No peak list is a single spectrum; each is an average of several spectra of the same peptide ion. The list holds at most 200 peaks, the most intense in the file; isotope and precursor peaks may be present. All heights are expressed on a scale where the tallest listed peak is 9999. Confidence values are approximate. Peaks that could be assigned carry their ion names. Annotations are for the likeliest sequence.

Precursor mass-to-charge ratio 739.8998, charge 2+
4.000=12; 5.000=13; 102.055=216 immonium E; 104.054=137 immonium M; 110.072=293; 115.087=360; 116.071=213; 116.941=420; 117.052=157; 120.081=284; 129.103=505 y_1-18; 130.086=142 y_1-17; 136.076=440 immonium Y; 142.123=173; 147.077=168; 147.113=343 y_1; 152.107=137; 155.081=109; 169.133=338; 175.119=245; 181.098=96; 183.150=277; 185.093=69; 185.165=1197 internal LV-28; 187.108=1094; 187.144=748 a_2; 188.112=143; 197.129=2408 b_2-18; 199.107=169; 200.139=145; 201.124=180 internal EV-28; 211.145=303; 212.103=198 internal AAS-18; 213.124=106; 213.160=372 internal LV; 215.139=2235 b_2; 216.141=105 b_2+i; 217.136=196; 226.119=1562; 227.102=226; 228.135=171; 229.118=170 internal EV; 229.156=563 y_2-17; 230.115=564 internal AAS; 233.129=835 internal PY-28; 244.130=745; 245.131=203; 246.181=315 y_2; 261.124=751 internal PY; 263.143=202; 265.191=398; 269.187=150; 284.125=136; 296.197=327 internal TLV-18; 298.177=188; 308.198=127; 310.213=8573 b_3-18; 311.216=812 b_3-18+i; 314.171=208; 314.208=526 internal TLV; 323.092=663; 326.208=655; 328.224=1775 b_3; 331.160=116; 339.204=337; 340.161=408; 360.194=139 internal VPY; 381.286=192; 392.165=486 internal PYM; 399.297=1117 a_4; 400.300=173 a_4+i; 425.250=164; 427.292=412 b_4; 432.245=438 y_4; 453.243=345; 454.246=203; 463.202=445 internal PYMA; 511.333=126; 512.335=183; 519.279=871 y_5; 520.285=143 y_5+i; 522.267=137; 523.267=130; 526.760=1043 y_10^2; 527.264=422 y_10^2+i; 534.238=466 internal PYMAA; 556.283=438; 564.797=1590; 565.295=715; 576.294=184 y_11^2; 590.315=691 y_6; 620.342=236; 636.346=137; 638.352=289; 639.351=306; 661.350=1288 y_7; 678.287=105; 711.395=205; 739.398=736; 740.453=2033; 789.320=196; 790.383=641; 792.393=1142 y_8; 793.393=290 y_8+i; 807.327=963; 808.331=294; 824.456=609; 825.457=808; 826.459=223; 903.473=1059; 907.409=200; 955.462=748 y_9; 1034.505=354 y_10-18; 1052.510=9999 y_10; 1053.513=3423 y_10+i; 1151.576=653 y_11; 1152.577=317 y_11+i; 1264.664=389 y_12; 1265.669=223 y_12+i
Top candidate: LTLVPYMAASGEVK [99%]
Modifications: none
Calculated mass: 1477.7851 Da
Bond coverage: 11 of 13
Source protein: CTP synthase (pyrG, P0A7E5)
Protein positions: 174-187
Organism: Escherichia coli
Order not fixed by the main ion series: L1-T2, G11-E12

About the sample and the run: Derived from Escherichia coli. Fragment ions were generated by HCD.